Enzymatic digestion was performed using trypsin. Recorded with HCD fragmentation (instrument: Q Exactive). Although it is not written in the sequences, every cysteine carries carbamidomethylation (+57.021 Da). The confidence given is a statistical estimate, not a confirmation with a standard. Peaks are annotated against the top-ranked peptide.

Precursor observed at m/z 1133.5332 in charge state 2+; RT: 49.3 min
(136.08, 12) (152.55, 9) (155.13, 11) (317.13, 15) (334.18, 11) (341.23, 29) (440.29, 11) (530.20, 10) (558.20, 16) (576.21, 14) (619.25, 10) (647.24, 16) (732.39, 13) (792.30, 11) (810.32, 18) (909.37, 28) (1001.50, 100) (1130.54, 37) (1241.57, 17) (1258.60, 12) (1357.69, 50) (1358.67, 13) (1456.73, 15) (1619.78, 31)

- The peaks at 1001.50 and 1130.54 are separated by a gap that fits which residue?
  The gap equals 129.04 and corresponds to glutamate (E), which has a residue mass of 129.04.

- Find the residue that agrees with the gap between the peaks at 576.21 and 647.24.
  The spacing of 71.03 matches alanine (A), whose residue mass is 71.04.

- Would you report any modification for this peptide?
  Yes, it has a heavy SILAC label on K21.

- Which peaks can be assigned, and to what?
  y1 +K[+8.0142]	155.13
y3 +SV	341.23
y4 +V	440.29
y6 +YE	732.39
y9 +PGD	1001.50
y10 +E	1130.54
y11 +Q	1258.60
y12 +V	1357.69
y13 +V	1456.73
y14 +Y	1619.78
b6	576.21
b7 +A	647.24
b8 +Y	810.32
b9 +V	909.37
y11-NH3	1241.57
b6-H2O	558.20
b8-H2O	792.30
a7	619.25
internal CGV	317.13
Imm-Y	136.08

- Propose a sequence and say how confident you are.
  1) DGSCGVAYVVQEPGDYEVSVK[+8.0142], high

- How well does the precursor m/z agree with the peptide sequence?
  Calculation gives m/z 1133.5248, hence an error of +7.4 ppm.